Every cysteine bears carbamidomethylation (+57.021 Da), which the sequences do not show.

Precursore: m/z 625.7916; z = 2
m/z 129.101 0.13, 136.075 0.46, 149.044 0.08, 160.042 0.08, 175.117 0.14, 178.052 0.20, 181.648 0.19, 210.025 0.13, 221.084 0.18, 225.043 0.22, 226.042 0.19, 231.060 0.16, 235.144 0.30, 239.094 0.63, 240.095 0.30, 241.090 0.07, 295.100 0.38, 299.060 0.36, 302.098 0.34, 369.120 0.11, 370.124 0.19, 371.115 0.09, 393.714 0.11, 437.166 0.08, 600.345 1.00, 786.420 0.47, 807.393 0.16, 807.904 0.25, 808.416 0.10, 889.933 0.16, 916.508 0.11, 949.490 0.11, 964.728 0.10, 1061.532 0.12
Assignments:
- 175.117: y1 +R
- 600.345: y5
- 786.420: y6 +W
- 393.714: y6^2
- 949.490: y7 +Y
- 231.060: b2 +DD
- 302.098: b3 +A
- 136.075: imm. Y
Rank 1: DDAYWPEAKR
Est. probability: 99%
Other contenders: -
Formula: C56H79N15O18
Theoretical neutral mass: 1249.5728 Da
Mass error: -3.3 ppm
Protein's organism: Homo sapiens
Stretches of unproven order: P6-K9

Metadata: The biological material was derived from Homo sapiens. Digestion: trypsin. The experiment used Orbitrap Eclipse as its mass spectrometer. Fragment peaks have been charge-reduced to 1+ wherever their charge could be determined.